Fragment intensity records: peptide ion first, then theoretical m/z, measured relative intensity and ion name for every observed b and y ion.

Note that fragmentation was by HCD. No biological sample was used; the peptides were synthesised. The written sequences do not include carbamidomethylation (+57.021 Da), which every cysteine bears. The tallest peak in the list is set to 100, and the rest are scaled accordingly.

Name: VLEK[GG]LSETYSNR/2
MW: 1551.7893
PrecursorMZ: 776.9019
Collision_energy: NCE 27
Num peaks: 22
175.119 4 y1
213.160 16 b2
289.162 4 y2
342.202 6 b3
376.194 15 y3
539.257 14 y4
584.340 19 b4
606.304 22 y9^2+
640.305 26 y5
670.826 32 y10^2+
697.424 26 b5
727.368 21 y11^2+
769.348 21 y6
784.456 6 b6
856.380 100 y7
913.499 5 b7
969.464 73 y8
1014.547 3 b8
1177.610 4 b9
1211.601 21 y9
1264.642 1 b10
1340.644 18 y10

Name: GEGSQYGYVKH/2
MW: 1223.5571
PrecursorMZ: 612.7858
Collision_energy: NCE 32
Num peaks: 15
156.077 100 y1
187.071 37 b2
244.093 15 b3
284.172 30 y2
331.125 6 b4
383.240 13 y3
459.183 5 b5
491.243 6 y8^2+
519.754 14 y9^2+
546.303 5 y4
603.325 40 y5
766.388 47 y6
894.447 6 y7
981.479 7 y8
1038.500 20 y9

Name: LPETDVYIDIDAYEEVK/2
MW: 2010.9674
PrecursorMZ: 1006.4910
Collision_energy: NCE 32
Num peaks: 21
147.113 14 y1
211.144 36 b2
246.181 31 y2
340.187 14 b3
375.224 9 y3
441.234 9 b4
504.266 11 y4
556.261 47 b5
655.330 12 b6
667.330 36 y5
738.367 50 y6
818.393 15 b7
853.394 41 y7
966.478 33 y8
1046.504 10 b9
1081.505 68 y9
1194.589 58 y10
1357.652 100 y11
1456.721 12 y12
1571.748 14 y13
1672.795 17 y14

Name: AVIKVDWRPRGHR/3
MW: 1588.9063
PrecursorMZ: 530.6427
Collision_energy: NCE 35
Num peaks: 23
171.113 73 b2
175.119 39 y1
284.197 3 b3
311.680 63 y5^2+
312.178 48 y2
369.199 50 y3
389.731 52 y6^2+
412.292 1 b4
482.770 100 y7^2+
484.787 18 b8^2+
511.360 27 b5
525.300 100 y4
540.284 56 y8^2+
589.818 20 y9^2+
622.353 38 y5
626.387 17 b6
639.875 2 b11^2+
653.866 39 y10^2+
708.405 8 b12^2+
710.408 35 y11^2+
759.942 2 y12^2+
778.454 40 y6
964.534 60 y7

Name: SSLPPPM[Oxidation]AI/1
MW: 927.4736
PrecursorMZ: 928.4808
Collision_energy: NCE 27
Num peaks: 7
385.208 1 b4
447.227 6 y4
482.261 2 b5
544.280 16 y5
641.333 100 y6
754.417 2 y7
797.386 1 b8

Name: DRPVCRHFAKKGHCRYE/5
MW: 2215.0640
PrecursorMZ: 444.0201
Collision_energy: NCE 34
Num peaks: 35
148.060 12 y1
272.135 22 b2
307.821 12 b7^3+
311.124 3 y2
356.843 6 b8^3+
369.188 6 b3
380.522 3 b9^3+
382.661 16 y5^2+
383.526 3 y9^3+
392.698 31 b6^2+
411.172 6 y6^2+
423.221 6 b10^3+
432.549 25 y10^3+
461.227 100 b7^2+
465.919 3 b11^3+
467.225 12 y3
468.257 6 b4
475.219 34 y7^2+
478.235 6 y11^3+
530.269 6 y12^3+
530.613 9 b13^3+
534.761 12 b8^2+
539.267 41 y8^2+
570.280 9 b9^2+
574.785 31 y9^2+
583.612 22 y13^3+
583.956 22 b14^3+
616.635 6 y14^3+
627.255 41 y4
634.327 6 b10^2+
648.319 9 y10^2+
764.314 6 y5
784.388 6 b6
821.336 22 y6
949.431 6 y7

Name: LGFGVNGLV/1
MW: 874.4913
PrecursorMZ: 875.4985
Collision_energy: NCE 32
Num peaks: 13
118.086 3 y1
171.113 17 b2
231.170 12 y2
288.192 5 y3
318.181 23 b3
375.203 100 b4
402.235 9 y4
474.271 39 b5
558.325 5 y6
588.314 31 b6
645.336 31 b7
705.393 10 y7
758.420 16 b8

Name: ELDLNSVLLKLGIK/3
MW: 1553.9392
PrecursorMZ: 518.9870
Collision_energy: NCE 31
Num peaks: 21
147.113 14 y1
159.113 6 y3^2+
243.134 5 b2
260.197 1 y2
279.702 1 y5^2+
317.218 8 y3
336.244 3 y6^2+
392.786 15 y7^2+
430.302 14 y4
442.321 11 y8^2+
485.837 40 y9^2+
542.858 100 y10^2+
558.397 19 y5
599.400 38 y11^2+
656.914 92 y12^2+
671.481 34 y6
713.456 5 y13^2+
784.565 63 y7
883.634 18 y8
970.666 17 y9
1084.709 9 y10

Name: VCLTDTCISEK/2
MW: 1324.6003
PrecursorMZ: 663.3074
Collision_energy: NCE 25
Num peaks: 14
147.113 2 y1
260.106 69 b2
363.187 12 y3
373.190 14 b3
474.238 4 b4
476.271 3 y4
589.265 1 b5
613.773 27 y10^2+
636.302 5 y5
737.350 13 y6
852.377 24 y7
953.424 74 y8
1066.509 100 y9
1226.539 8 y10

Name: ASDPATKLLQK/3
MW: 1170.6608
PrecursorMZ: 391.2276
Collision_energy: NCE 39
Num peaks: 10
147.113 100 y1
159.076 44 b2
275.171 63 y2
388.255 76 y3
449.790 49 y8^2+
501.340 79 y4
629.434 55 y5
730.482 79 y6
801.519 93 y7
898.572 25 y8

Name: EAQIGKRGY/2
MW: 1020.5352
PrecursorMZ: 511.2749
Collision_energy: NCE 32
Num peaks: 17
182.081 3 y1
201.087 7 b2
239.103 1 y2
290.664 3 y5^2+
329.146 18 b3
347.206 5 y6^2+
392.227 2 b7^2+
395.204 9 y3
411.235 11 y7^2+
420.738 9 b8^2+
446.754 16 y8^2+
523.299 8 y4
580.320 100 y5
693.404 61 y6
821.463 23 y7
840.469 1 b8
892.500 2 y8

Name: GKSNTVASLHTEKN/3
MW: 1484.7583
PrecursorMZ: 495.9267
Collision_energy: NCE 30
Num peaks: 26
133.061 32 y1
186.124 100 b2
261.156 23 y2
273.156 14 b3
314.656 44 y5^2+
390.198 9 y3
414.714 12 y7^2+
450.233 28 y8^2+
488.246 22 b5
491.246 47 y4
498.267 11 b10^2+
499.767 15 y9^2+
550.291 21 y10^2+
587.315 12 b6
607.312 16 y11^2+
613.312 12 b12^2+
628.305 43 y5
650.828 72 y12^2+
677.360 25 b13^2+
741.389 11 y6
745.384 13 b8
828.421 31 y7
858.468 17 b9
899.458 79 y8
998.527 25 y9
1099.574 9 y10

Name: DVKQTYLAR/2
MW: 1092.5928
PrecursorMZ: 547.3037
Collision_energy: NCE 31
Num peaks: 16
175.119 14 y1
215.103 7 b2
246.156 6 y2
343.198 4 b3
359.240 6 y3
376.208 2 y6^2+
440.256 100 y7^2+
471.256 9 b4
489.790 42 y8^2+
522.303 16 y4
572.304 2 b5
623.351 51 y5
751.410 80 y6
848.451 1 b7
879.505 20 y7
919.488 2 b8